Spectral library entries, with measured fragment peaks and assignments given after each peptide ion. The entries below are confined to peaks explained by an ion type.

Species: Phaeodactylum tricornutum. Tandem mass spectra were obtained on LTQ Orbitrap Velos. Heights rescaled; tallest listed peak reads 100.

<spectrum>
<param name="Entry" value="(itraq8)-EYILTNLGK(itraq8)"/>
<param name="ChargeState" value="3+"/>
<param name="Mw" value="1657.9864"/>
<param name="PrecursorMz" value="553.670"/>
<mz>136.076 197.129 215.139 216.098 305.215 329.182 368.237 434.254 451.316 466.789 508.337 547.993 597.317 621.422 682.405 710.401 718.442 735.466 819.486 823.486 836.514 906.522 924.536 932.572 949.602 1020.565 1038.577</mz>
<intensity>12 5 3 9 4 4 3 9 32 3 100 10 52 25 5 86 7 19 10 36 16 12 9 4 3 7 28</intensity>
<assignment>"Imm-Y" "int(LT-18)" "int(LT)" "int(TN)" "cleaved tag" "int(LTN)" "y4^2" "b1" "y1" "y6-17^2" "y2" "parent-17^3" "b2" "y3" "a3" "b3" "y4-17" "y4" "y5-17" "b4" "y5" "b5-18" "b5" "y6-17" "y6" "b6-18" "b6"</assignment>
</spectrum>
Confidence: 99%

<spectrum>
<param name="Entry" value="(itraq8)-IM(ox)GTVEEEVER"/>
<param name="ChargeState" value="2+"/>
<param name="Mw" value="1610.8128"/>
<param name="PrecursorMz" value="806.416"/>
<mz>175.119 305.215 390.298 403.229 418.293 501.334 532.271 565.333 661.318 774.413 790.355 797.401 822.465 889.433 951.509 990.470 1016.542 1047.496 1130.532 1194.529</mz>
<intensity>15 3 7 5 21 2 6 4 5 100 5 4 2 4 2 4 4 18 38 8</intensity>
<assignment>"y1" "cleaved tag" "a1" "y3" "b1" "b2-64" "y4" "b2" "y5" "parent-64^2" "y6" "parent-18^2" "b5" "y7" "b6" "y8" "b7-64" "y9" "y10-64" "y10"</assignment>
</spectrum>
Confidence: 99%